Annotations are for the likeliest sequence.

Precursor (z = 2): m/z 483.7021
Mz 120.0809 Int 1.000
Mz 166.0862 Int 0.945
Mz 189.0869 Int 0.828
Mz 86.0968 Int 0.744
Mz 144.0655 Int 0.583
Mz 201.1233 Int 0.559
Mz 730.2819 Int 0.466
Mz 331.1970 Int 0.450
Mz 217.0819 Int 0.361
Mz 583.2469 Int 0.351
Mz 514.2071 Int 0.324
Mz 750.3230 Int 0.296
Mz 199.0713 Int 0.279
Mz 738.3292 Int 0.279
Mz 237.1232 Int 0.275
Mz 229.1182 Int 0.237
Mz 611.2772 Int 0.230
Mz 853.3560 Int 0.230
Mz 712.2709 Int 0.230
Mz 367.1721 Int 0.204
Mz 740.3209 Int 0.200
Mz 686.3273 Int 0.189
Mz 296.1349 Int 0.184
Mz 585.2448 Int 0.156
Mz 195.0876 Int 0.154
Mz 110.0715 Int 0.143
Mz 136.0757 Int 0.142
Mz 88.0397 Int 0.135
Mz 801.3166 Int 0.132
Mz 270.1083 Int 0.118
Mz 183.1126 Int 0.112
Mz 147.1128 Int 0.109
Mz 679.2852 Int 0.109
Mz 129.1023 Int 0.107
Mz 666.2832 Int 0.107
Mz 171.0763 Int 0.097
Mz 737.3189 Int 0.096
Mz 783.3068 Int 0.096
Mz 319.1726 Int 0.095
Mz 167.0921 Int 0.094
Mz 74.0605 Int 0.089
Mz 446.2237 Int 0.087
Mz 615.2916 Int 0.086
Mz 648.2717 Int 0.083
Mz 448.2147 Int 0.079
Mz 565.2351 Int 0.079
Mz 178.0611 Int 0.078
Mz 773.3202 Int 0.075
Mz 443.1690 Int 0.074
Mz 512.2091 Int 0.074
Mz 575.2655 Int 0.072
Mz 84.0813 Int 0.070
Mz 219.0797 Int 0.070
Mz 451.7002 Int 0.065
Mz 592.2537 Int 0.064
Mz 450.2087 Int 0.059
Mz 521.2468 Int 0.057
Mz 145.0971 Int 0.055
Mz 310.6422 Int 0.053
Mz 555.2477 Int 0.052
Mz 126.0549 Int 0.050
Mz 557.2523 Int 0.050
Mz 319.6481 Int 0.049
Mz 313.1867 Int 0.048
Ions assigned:
y1 +F 166.09
y2 +A 237.12
y5 +HAM[+15.9949] 592.25
y6 +S 679.29
y7 +A 750.32
b2 +DT 217.08
b5 +ASH 512.21
b6 +A 583.25
b7 +M[+15.9949] 730.28
b8 +A 801.32
y6-CH4SO 615.29
y7-CH4SO 686.33
b2-H2O 199.07
b3-H2O 270.11
b6-H2O 565.24
b7-CH4SO 666.28
b7-H2O 712.27
b8-CH4SO 737.32
b8-H2O 783.31
a1 88.04
a2 189.09
a6 555.25
a8 773.32
p-CH4SO 2+ 451.70
AM[+15.9949] internal 219.08
ASH internal 296.13
ASHA internal 367.17
SHAM[+15.9949] internal 443.17
immonium T 74.06
immonium H 110.07
immonium F 120.08
Ranked matches: {"DTASHAM[+15.9949]AF": "99%"}
Modified residues: oxidation on M7
Elemental formula: C40H59N11O15S
Calculated mass: 965.3913 Da
Error: -1.7 ppm
Bond coverage: 7 of 8
Source protein: Cupredoxin (NCAV_1650, A0A2K5AT37)
Position in protein: 84-92
Organism: Candidatus Nitrosocaldus
Measured neutral mass: 965.390 Da
Residues the ladder does not order: D1-T2

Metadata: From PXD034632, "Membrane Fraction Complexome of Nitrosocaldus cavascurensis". Sample source (organism): Candidatus Nitrosocaldus cavascurensis. Conditions of this sample: material: cell membrane fraction; medium: freshwater medium with 1 mM ammonium chloride and 1 mM pyruvate; setting: bioreactor batch culture at 68 °C, pH 7.0; extract: n-dodecyl-beta-D-maltoside solubilized membrane proteins, blue-native PAGE gel bands. Protein cleavage by trypsin. Measurements were performed with Q Exactive HF as the instrument. Multiply charged fragments may be listed at their singly charged m/z, since the data were charge-deconvoluted.